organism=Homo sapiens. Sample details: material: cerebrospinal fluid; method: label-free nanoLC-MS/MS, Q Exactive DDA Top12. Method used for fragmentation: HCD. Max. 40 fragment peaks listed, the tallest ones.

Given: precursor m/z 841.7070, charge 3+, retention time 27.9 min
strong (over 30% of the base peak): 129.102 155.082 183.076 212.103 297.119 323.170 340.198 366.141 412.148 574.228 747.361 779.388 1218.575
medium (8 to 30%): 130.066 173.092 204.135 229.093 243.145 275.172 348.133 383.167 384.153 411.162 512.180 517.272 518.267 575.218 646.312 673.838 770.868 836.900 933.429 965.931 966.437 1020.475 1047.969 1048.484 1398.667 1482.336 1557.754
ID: EANNYEEDPNKPTSWTENQAGK isolated at M+1 (prob. 90%)
Modifications: none | Molecular formula: C106H156N30O42 | Calculated mass: 2521.0993 Da | Explained intensity: 77% | Backbone bonds with an ion: 12 of 21 | Protein: Secretogranin-3 (SCG3, Q8WXD2) | Location: 204-225 | Organism: Homo sapiens | Order not fixed by the main ion series: E1-Y5, P9-N10, P12-T13, N18-Q19, G21-K22
Marked peaks:
ion	m/z
y11	1218.575
y14++	779.388
y1-H2O	129.102
int PNK	340.198
int PN	212.103
b2-H2O	183.076
y7	747.361
b3-H2O	297.119
b4-NH3	412.148
b5-H2O	574.228
int NN	229.093
y12++	673.838
y17++ isotope	966.437
y14-NH3++	770.868
b4-H2O	411.162
y8	933.429
y5	517.272
a2	173.092
y14	1557.754
y9	1020.475
b5-NH3	575.218
y2	204.135
y3	275.172
y6	646.312
int NK	243.145
y15++	836.900
y17++	965.931